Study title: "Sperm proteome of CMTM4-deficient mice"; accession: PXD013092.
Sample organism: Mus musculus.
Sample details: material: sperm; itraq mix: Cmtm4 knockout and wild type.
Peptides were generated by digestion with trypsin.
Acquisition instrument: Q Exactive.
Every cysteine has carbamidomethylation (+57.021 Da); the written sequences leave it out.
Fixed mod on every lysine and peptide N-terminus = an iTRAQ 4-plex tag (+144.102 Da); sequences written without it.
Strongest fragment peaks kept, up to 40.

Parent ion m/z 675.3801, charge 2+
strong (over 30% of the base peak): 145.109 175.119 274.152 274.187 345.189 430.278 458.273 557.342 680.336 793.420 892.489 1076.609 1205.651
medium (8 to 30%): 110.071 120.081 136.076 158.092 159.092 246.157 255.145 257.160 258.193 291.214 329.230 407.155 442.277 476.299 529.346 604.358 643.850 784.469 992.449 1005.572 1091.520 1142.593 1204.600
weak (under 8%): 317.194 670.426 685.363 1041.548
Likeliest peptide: EALVLGGYEVR (prob. 99%)
Modified residues: only the fixed ones; Error: -1.2 ppm; Bond coverage: 8 of 10; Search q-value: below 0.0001; Protein match: Phenylethanolamine N-methyltransferase (Pnmt, P40935); Position in protein: 252-262; Taxon: Mus musculus; Neutral mass: 1348.746 Da
Peak assignments:
m/z 136.076: immonium Y
m/z 145.109: tag ion
m/z 158.092: y1-17
m/z 175.119: y1
m/z 246.157: a1
m/z 257.160: y2-17
m/z 274.152: b1
m/z 274.187: y2
m/z 317.194: a2
m/z 345.189: b2
m/z 407.155: int(GGYE)
m/z 430.278: a3
m/z 458.273: b3
m/z 529.346: a4
m/z 557.342: b4
m/z 670.426: b5
m/z 680.336: y6
m/z 784.469: b7
m/z 793.420: y7
m/z 892.489: y8
m/z 1005.572: y9
m/z 1076.609: y10